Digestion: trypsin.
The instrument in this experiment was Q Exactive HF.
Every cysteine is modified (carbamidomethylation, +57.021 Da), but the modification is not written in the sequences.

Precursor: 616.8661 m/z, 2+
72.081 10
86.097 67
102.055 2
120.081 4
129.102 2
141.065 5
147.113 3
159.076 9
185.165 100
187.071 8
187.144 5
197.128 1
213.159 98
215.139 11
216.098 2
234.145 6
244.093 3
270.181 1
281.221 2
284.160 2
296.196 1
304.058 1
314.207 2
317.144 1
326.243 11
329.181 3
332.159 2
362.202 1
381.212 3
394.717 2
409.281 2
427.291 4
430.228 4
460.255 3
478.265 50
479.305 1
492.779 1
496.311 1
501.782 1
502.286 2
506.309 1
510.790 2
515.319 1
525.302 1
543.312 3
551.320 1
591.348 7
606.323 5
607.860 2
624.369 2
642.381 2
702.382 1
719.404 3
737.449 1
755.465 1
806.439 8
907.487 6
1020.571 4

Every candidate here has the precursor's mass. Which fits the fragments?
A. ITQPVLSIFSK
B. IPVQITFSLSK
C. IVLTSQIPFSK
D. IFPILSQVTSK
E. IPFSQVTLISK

C, namely IVLTSQIPFSK. Matched b and y ions per candidate: 4 for A, 2 for B, 15 for C, 2 for D and 2 for E.

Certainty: 99%
Annotated peaks: 72.081 immonium V; 86.097 immonium L/I; 120.081 immonium F; 129.102 y1-H2O; 147.113 y1; 185.165 a2; 187.144 int. LT-CO; 197.128 int. LT-H2O; 213.159 b2; 215.139 int. LT; 216.098 int. SQ; 234.145 y2; 296.196 int. VLT-H2O; 314.207 int. VLT; 317.144 int. TSQ; 326.243 b3; 329.181 int. SQI; 332.159 int. PFS; 381.212 y3; 394.717 y7-H2O++; 409.281 b4-H2O; 427.291 b4; 430.228 int. LTSQ; 460.255 y4-H2O; 478.265 y4; 496.311 b5-H2O; 501.782 y9-H2O++; 510.790 y9++; 551.320 y10-H2O++; 591.348 y5; 607.860 precursor-H2O++; 624.369 b6-H2O; 642.381 b6; 702.382 y6-NH3; 719.404 y6; 737.449 b7-H2O; 755.465 b7; 806.439 y7; 907.487 y8; 1020.571 y9